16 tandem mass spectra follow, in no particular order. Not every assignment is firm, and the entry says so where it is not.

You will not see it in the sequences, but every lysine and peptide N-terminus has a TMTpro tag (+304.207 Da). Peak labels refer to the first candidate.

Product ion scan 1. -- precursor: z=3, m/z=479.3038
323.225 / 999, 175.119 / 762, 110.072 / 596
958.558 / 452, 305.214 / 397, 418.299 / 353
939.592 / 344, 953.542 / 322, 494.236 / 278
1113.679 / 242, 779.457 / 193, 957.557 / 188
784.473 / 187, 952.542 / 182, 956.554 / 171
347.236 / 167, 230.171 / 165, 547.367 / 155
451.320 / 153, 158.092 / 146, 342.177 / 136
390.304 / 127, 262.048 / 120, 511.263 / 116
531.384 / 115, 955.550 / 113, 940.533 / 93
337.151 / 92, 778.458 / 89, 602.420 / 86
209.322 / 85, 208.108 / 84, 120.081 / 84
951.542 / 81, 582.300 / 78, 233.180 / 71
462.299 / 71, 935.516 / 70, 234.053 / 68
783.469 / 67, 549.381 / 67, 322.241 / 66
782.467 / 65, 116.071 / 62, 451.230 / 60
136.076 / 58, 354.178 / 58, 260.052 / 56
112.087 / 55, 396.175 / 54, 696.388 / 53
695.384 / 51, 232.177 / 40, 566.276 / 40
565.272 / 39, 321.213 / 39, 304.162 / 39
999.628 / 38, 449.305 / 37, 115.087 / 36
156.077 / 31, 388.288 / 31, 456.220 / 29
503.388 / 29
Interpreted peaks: none made
Proposed sequence: no peptide assigned
Precursor neutral mass: 1434.890 Da

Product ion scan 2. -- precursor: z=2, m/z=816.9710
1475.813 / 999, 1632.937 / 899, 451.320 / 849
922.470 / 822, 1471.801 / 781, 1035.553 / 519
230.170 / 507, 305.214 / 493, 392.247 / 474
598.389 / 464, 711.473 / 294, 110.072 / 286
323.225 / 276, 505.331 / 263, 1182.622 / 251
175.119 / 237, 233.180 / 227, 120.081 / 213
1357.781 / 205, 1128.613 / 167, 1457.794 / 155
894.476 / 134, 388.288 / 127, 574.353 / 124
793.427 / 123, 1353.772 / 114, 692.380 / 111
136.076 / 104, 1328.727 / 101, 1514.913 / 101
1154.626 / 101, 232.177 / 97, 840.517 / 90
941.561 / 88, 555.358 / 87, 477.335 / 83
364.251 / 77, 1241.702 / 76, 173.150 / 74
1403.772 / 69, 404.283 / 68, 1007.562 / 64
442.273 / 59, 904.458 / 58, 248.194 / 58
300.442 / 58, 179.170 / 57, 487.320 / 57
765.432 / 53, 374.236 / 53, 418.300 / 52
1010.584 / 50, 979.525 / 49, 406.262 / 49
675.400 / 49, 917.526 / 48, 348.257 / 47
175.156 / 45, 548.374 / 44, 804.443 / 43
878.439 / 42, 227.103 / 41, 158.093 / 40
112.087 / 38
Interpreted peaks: none made
Proposed sequence: no reliable match
Precursor neutral mass: 1631.927 Da

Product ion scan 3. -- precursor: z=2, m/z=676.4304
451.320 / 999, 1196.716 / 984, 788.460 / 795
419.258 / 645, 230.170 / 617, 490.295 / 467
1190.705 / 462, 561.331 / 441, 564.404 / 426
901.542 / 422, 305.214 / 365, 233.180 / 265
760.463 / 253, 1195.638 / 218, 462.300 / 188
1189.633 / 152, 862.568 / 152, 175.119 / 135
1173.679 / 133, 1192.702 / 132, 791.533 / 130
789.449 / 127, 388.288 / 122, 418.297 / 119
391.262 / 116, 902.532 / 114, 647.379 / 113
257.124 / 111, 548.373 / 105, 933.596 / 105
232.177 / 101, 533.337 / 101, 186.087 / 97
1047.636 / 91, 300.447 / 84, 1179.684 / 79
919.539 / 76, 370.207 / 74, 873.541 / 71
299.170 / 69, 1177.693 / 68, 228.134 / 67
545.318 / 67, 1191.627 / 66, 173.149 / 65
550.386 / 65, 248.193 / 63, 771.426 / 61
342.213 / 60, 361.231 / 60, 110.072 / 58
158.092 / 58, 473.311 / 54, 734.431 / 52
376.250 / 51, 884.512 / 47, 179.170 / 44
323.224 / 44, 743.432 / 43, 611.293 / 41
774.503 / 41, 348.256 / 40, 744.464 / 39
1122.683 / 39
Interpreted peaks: 451.320: y1 +K, 564.404: y2 +I, 791.533: y4 +NL, 862.568: y5 +A, 419.258: b1 +N, 490.295: b2 +A, 561.331: b3 +A, 788.460: b5 +NL, 901.542: b6 +I, 774.503: y4-NH3, 771.426: b5-NH3, 884.512: b6-NH3, 391.262: a1, 462.300: a2, 533.337: a3, 760.463: a5, 158.092: internal-AN-CO, 186.087: internal-AN, 228.134: internal-NL, 257.124: internal-AAN, 299.170: internal-ANL, 370.207: internal-AANL, 305.214: intact tag
Proposed sequence: NAANLIK
How sure: 0.60
Competing matches: none of these (prob. 0.40)
Precursor neutral mass: 1350.846 Da

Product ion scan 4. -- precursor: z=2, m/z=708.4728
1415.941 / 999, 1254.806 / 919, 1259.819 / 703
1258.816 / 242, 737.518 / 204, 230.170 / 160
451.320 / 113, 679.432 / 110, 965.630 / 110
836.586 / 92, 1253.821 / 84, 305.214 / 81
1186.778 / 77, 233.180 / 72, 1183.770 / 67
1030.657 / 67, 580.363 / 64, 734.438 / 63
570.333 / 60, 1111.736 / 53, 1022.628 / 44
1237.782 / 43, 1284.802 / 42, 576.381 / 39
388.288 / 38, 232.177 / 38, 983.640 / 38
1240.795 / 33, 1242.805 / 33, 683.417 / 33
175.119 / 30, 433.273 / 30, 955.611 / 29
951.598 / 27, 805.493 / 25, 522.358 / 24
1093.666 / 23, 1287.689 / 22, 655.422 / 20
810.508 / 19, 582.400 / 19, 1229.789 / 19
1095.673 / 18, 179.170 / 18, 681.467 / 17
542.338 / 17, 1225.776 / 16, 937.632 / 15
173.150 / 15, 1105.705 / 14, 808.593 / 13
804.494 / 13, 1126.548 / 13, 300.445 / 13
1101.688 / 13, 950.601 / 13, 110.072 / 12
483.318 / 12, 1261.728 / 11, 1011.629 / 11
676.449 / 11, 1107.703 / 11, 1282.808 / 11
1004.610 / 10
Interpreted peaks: none made
Proposed sequence: unassigned
Precursor neutral mass: 1414.931 Da

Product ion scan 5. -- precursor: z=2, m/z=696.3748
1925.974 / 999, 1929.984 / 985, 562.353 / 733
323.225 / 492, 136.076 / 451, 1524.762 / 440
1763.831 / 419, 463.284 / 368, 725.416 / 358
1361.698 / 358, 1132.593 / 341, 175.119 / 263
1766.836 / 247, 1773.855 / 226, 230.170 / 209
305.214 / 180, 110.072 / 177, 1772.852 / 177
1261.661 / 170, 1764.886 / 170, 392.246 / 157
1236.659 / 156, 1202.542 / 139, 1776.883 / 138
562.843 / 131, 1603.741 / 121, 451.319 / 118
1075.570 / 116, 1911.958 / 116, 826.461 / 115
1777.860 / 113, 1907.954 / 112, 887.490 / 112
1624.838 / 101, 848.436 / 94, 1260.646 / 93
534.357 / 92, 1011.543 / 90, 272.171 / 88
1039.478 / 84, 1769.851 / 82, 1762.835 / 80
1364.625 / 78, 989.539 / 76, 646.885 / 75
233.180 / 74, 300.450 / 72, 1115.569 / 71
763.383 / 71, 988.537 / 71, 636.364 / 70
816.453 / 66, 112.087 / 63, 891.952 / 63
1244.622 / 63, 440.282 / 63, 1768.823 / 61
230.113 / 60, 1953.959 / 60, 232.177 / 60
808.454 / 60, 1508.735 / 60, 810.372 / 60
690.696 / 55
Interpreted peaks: none made
Proposed sequence: not identified
Precursor neutral mass: 1390.735 Da

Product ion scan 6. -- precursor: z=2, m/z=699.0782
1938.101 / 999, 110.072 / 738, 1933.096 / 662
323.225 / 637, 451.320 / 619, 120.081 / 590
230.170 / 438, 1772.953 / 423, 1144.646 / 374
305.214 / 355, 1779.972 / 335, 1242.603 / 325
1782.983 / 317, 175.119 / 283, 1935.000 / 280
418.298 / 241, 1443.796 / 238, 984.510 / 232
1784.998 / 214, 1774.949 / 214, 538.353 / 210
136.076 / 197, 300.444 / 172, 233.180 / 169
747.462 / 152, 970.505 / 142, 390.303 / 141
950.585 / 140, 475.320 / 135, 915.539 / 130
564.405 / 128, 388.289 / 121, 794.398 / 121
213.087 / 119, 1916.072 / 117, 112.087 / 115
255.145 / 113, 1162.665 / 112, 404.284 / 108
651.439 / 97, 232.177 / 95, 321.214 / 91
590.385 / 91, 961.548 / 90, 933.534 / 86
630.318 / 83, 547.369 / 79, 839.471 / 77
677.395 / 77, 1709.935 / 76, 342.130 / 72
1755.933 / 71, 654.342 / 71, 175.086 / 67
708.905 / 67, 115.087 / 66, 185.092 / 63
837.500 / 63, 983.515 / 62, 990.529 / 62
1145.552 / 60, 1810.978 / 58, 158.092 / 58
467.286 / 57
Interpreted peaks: none made
Proposed sequence: not identified
Precursor neutral mass: 1396.142 Da

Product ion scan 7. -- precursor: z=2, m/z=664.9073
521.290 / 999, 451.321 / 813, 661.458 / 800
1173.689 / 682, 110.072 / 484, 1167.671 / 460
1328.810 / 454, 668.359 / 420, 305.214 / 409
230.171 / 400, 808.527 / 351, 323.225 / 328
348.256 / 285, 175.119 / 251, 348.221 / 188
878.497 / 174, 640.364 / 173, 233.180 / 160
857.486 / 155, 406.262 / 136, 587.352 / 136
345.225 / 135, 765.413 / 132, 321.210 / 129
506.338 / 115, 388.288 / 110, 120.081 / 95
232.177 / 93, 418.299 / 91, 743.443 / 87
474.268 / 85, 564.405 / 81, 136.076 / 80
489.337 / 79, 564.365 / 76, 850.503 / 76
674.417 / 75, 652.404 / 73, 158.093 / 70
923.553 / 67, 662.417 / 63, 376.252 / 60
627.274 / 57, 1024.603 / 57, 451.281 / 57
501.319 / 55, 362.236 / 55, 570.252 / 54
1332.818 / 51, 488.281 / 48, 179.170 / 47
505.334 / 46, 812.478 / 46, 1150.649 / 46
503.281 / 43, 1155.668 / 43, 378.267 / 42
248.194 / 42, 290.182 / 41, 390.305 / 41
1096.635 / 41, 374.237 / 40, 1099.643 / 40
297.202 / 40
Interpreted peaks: none made
Proposed sequence: no reliable match
Precursor neutral mass: 1327.800 Da

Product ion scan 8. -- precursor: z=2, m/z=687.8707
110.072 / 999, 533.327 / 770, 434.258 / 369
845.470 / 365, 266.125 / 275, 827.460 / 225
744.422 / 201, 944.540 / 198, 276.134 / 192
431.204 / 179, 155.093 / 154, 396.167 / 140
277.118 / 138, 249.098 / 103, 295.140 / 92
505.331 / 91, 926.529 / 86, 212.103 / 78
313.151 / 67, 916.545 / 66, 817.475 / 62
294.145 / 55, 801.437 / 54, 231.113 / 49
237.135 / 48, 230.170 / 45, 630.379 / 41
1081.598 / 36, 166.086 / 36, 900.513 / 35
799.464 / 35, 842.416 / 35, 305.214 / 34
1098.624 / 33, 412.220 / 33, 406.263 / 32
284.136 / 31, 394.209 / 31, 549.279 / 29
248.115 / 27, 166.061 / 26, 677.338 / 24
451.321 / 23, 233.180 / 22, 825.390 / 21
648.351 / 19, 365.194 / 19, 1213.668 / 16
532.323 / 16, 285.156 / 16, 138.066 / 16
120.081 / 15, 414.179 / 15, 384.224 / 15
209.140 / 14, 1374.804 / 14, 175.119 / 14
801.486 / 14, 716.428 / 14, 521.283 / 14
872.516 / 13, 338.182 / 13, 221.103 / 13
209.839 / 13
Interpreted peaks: none made
Proposed sequence: unassigned
Precursor neutral mass: 1373.727 Da

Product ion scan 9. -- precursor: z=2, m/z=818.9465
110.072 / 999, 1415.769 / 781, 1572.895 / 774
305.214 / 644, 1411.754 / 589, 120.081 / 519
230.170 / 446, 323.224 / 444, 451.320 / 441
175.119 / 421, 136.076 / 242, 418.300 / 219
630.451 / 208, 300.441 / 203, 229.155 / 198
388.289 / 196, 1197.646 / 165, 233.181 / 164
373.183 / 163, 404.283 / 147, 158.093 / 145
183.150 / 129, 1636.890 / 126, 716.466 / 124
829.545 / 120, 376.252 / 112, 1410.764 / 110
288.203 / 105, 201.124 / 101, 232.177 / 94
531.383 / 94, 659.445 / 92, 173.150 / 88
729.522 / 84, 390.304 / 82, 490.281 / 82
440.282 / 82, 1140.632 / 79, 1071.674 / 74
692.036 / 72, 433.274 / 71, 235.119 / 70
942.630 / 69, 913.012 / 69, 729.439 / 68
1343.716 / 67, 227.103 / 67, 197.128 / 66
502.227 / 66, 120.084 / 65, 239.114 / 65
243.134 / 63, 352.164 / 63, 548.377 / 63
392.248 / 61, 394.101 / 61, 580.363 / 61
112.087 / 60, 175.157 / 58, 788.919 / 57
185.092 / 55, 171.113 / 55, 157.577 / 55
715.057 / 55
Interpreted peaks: none made
Proposed sequence: no confident match
Precursor neutral mass: 1635.878 Da

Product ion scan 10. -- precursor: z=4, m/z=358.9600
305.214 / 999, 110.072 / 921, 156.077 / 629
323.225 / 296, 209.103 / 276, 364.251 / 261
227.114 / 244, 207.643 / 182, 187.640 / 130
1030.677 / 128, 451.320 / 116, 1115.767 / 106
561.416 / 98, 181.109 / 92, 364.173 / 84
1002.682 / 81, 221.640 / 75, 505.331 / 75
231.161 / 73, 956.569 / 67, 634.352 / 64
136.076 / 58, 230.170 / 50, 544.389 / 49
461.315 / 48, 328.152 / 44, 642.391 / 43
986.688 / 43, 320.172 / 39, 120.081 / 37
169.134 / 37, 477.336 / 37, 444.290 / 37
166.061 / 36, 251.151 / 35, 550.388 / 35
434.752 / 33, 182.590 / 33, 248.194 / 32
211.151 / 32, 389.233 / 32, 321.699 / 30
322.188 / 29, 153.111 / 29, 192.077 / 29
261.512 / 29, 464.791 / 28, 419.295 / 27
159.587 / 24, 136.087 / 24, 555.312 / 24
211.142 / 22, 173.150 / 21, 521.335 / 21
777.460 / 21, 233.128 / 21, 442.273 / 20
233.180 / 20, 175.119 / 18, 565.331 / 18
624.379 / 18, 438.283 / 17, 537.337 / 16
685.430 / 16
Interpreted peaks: none made
Proposed sequence: unassigned
Precursor neutral mass: 1431.811 Da

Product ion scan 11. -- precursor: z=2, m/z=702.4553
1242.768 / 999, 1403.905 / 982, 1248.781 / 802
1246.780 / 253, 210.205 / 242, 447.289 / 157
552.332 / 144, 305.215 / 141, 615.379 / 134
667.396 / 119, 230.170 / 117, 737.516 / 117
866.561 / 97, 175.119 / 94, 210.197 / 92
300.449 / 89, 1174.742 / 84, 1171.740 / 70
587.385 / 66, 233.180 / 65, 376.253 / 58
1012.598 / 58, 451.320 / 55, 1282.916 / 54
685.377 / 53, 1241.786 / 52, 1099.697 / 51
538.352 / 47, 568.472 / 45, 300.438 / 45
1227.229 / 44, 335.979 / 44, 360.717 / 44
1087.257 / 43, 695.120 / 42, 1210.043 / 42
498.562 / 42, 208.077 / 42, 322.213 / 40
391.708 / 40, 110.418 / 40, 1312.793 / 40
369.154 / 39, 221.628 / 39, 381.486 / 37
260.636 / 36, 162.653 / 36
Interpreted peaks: none made
Proposed sequence: unknown
Precursor neutral mass: 1402.896 Da

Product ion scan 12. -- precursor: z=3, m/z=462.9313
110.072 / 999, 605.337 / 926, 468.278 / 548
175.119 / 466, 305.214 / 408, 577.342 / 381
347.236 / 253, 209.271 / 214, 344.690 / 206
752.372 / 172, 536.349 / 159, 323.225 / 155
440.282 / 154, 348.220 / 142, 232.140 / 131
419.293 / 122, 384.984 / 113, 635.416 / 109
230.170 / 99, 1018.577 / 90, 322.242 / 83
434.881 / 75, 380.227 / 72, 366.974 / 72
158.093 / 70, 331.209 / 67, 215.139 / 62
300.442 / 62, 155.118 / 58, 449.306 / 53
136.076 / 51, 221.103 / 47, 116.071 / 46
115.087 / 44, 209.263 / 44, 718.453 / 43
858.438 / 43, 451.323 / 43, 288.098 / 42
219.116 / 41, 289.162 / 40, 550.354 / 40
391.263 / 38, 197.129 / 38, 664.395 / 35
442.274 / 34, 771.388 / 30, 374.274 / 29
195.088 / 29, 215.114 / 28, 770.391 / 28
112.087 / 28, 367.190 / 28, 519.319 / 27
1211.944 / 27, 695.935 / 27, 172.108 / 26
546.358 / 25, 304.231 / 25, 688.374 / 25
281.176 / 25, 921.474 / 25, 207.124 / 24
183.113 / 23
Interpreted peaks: none made
Proposed sequence: unknown
Precursor neutral mass: 1385.772 Da

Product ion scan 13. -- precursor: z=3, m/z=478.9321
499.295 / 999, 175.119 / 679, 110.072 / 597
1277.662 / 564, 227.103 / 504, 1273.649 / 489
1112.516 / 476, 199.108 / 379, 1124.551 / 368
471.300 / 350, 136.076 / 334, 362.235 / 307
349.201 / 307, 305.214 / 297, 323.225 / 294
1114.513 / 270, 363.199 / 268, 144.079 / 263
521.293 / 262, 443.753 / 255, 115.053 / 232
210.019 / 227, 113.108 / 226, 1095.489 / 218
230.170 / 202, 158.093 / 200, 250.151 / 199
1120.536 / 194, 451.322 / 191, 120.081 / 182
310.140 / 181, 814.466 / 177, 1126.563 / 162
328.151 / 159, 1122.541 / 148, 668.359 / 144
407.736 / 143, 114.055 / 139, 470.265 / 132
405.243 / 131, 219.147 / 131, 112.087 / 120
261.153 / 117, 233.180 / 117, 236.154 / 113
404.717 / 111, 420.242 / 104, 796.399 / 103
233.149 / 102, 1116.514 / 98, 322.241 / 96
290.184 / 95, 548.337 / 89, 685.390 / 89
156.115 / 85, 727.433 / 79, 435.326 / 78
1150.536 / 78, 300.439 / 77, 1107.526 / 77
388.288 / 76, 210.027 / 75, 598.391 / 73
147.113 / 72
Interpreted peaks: none made
Proposed sequence: none found
Precursor neutral mass: 1433.774 Da

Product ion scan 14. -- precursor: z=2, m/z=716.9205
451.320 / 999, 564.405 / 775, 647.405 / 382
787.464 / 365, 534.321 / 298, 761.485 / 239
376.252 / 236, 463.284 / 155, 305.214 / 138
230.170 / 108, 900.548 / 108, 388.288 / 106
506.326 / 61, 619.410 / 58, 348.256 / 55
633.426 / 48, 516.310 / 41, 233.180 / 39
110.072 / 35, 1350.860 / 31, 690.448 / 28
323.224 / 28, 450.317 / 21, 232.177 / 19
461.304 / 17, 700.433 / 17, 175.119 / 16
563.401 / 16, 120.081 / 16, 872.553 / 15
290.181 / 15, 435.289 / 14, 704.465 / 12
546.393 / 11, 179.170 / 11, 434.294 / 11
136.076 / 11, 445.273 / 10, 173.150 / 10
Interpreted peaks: none made
Proposed sequence: unassigned
Precursor neutral mass: 1431.826 Da

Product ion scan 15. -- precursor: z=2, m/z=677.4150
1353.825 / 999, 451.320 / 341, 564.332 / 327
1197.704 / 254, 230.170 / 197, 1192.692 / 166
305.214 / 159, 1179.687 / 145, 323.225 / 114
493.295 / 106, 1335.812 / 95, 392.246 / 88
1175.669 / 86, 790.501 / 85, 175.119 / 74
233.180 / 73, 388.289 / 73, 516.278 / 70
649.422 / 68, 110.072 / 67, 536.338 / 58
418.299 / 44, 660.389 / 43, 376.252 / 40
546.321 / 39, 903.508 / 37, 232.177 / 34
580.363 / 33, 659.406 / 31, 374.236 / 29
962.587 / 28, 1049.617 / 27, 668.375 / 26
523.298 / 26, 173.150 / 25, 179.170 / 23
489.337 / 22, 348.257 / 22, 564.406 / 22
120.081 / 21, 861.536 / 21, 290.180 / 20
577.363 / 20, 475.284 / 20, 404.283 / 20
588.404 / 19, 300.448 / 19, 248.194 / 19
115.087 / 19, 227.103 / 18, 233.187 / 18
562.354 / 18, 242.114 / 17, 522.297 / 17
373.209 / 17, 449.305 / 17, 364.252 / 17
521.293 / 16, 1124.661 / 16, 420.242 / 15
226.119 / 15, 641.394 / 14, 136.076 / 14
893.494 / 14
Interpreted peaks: 451.320: y1 +K, 580.363: y2 +E, 790.501: y4 +LP, 861.536: y5 +A, 962.587: y6 +T, 392.246: b1 +S, 493.295: b2 +T, 564.332: b3 +A, 903.508: b6 +LPE, 562.354: y2-H2O, 660.389: y3-NH3, 475.284: b2-H2O, 546.321: b3-H2O, 659.406: b4-H2O, 364.252: a1, 536.338: a3, 1353.825: prec, 305.214: intact tag
Proposed sequence: STALPEK
How sure: 0.70
Competing matches: none of these (prob. 0.30)
Precursor neutral mass: 1352.815 Da

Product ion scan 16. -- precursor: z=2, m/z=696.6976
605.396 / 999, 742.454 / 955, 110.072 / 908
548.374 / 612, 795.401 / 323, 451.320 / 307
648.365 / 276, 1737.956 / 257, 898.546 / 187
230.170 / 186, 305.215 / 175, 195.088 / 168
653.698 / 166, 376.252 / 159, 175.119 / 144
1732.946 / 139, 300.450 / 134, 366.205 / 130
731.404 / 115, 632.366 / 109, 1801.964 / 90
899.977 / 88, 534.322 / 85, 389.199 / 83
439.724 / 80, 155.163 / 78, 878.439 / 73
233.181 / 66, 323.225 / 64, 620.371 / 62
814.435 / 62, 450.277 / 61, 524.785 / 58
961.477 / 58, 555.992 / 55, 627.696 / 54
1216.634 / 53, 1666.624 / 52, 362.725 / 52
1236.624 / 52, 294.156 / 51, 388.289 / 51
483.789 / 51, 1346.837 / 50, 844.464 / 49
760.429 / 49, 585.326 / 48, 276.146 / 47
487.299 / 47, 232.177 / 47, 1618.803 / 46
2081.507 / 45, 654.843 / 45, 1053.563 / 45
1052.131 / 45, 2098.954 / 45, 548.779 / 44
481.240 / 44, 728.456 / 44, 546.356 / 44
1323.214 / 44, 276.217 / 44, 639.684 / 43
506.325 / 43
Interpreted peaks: none made
Proposed sequence: not identified
Precursor neutral mass: 1391.381 Da

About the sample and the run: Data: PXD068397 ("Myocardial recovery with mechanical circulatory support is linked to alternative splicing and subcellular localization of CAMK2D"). Biological source: Homo sapiens. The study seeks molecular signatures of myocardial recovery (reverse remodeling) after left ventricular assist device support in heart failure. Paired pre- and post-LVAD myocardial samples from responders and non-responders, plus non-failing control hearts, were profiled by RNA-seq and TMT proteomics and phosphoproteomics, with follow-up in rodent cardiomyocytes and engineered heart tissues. Protein digestion was performed with trypsin. Measurements were performed with Q Exactive HF-X as the instrument. Note that fragments of known charge are reported as if singly charged.